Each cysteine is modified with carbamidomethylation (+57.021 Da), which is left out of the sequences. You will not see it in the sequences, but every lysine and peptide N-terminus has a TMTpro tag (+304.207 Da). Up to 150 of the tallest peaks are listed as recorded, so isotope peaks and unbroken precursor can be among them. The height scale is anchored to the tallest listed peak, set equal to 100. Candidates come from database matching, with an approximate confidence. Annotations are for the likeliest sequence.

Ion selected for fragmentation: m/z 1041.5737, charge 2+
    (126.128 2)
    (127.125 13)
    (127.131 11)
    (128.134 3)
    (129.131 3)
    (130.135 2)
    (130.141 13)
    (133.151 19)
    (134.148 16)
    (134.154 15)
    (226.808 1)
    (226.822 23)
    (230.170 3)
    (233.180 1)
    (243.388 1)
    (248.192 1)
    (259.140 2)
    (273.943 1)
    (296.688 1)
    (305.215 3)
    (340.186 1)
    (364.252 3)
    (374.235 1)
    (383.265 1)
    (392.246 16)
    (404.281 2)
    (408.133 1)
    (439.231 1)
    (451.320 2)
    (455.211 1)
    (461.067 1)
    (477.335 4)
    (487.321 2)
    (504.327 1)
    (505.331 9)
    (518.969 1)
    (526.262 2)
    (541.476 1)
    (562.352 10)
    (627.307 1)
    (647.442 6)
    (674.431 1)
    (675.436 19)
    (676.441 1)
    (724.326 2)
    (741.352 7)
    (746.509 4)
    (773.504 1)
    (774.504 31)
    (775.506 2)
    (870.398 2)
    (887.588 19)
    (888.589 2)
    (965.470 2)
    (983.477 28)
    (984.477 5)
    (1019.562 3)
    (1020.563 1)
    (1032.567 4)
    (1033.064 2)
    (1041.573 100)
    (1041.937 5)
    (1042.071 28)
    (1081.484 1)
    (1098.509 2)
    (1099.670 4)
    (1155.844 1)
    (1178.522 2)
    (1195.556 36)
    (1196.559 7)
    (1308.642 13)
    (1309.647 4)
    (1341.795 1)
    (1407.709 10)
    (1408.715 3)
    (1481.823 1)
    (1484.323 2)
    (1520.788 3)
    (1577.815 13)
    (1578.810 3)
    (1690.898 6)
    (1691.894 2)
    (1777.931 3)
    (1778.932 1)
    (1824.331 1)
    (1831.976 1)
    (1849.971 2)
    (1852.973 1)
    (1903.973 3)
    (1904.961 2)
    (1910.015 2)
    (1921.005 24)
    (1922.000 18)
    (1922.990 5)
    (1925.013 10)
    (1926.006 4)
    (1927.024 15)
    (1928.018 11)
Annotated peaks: 439.231 (y3+ +YTR) | 526.262 (y4+ +S) | 627.307 (y5+ +T) | 741.352 (y6+ +N) | 870.398 (y7+ +E) | 983.477 (y8+ +L) | 1098.509 (y9+ +D) | 1195.556 (y10+ +P) | 1308.642 (y11+ +I) | 1407.709 (y12+ +V) | 1520.788 (y13+ +L) | 1577.815 (y14+ +G) | 1690.898 (y15+ +I) | 392.246 (b1+ +S) | 505.331 (b2+ +I) | 562.352 (b3+ +G) | 675.436 (b4+ +L) | 774.504 (b5+ +V) | 887.588 (b6+ +I) | 1099.670 (b8+ +PD) | 1341.795 (b10+ +LE) | 259.140 (y2-NH3+) | 724.326 (y6-NH3+) | 965.470 (y8-H2O+) | 1081.484 (y9-NH3+) | 1178.522 (y10-NH3+) | 487.321 (b2-H2O+) | 364.252 (a1+) | 477.335 (a2+) | 647.442 (a4+) | 746.509 (a5+) | 1032.567 (p-H2O++) | 1041.573 (p++) | 383.265 (internal IGLV) | 455.211 (internal PDLE) | 305.215 (tag ion) | 126.128 (reporter) | 127.125 (reporter) | 127.131 (reporter) | 128.134 (reporter) | 129.131 (reporter) | 130.135 (reporter) | 130.141 (reporter) | 133.151 (reporter) | 134.148 (reporter) | 134.154 (reporter) | 676.441 (b4+ isotope) | 775.506 (b5+ isotope) | 888.589 (b6+ isotope) | 984.477 (y8+ isotope) | 1033.064 (p-H2O++ isotope) | 1042.071 (p++ isotope) | 1196.559 (y10+ isotope) | 1309.647 (y11+ isotope) | 1408.715 (y12+ isotope) | 1578.810 (y14+ isotope) | 1691.894 (y15+ isotope)
Candidate peptides:
- SIGLVIPDLENTSYTR | high
Modified residues: only the fixed ones | Formula: C86[13C]7H153N21[15N]2O30 | Calculated monoisotopic mass: 2081.1329 Da | Precursor mass error: -0.0 ppm | Matched intensity: 77% | Precursor neutral mass: 2081.133 Da | Residues whose order the peaks leave open: Y14-R16

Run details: The digestion used trypsin. Acquisition instrument: Orbitrap Fusion Lumos.